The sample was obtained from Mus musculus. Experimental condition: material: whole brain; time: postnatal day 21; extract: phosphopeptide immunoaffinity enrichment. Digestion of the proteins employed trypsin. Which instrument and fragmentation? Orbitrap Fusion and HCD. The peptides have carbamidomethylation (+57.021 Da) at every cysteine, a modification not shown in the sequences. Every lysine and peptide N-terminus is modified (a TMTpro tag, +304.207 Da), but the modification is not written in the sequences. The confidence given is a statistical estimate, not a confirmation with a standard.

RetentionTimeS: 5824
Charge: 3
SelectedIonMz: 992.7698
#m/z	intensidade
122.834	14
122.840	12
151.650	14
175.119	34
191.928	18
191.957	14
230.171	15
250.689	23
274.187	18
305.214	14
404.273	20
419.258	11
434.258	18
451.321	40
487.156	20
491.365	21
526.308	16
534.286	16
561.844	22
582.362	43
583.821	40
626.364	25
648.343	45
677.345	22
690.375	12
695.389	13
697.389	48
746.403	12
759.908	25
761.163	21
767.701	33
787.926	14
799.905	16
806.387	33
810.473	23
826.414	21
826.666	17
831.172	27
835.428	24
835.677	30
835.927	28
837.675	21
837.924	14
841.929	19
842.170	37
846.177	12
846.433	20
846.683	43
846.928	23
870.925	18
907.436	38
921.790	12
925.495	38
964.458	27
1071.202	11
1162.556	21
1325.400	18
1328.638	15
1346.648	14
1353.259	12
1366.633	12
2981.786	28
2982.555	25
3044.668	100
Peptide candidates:
- EENQT(+79.97)GPTTT(+79.97)PSDTQDLDMK 40%
- EENQT(+79.97)GPTTTPS(+79.97)DTQDLDMK 15%
- EENQT(+79.97)GPTT(+79.97)TPSDTQDLDMK 10%
- EENQT(+79.97)GPT(+79.97)TTPSDTQDLDMK 5%
Same sequence; the site is what is uncertain.
Observed mass: 2975.288 Da
Fragment assignments, taking the likeliest candidate: {"305.214": "cleaved tag", "434.258": "b1", "451.321": "y1", "582.362": "y2", "677.345": "b3", "697.389": "y3", "810.473": "y4", "925.495": "y5"}